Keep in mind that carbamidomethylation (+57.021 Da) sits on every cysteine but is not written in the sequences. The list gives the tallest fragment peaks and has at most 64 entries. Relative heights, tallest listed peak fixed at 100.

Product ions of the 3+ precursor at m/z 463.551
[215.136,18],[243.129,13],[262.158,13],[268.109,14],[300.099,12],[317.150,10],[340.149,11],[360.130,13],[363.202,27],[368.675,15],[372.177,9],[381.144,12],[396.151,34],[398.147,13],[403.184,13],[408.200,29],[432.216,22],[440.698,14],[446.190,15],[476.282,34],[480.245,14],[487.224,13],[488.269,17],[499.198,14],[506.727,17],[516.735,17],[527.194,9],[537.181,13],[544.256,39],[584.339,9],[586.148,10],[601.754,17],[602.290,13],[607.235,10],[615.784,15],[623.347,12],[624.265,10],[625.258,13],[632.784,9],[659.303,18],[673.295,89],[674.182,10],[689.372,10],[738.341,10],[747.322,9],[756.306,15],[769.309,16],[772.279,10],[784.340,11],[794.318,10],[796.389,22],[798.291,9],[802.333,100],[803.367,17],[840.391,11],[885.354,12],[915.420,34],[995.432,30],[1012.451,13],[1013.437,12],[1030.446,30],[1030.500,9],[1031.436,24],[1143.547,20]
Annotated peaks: y4 at 544.26, y5 +E at 673.30, y6 +E at 802.33, y7 +L at 915.42, y8 +D at 1030.45, y9 +L at 1143.55, y10++ +S at 615.78, y11++ +S at 659.30, y8-H2O at 1012.45, y8-H2O++ at 506.73, internal LEE at 372.18, internal EEH at 396.15, internal EHM at 398.15, internal SSLD at 403.18, internal EEHM at 527.19
Best hit: ASSLDLEEHMEK
Est. probability: 99%
PTMs: none
Calculated monoisotopic mass: 1387.6289 Da
Matched intensity: 39%
Species: Flavobacterium johnsoniae
Order not fixed by the main ion series: H9-K12

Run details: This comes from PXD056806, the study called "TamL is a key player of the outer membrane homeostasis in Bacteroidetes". Derived from Flavobacterium johnsoniae. Conditions of this sample: medium: CYE medium. The peptides come from proteins digested with trypsin. The experiment used timsTOF Pro as its mass spectrometer.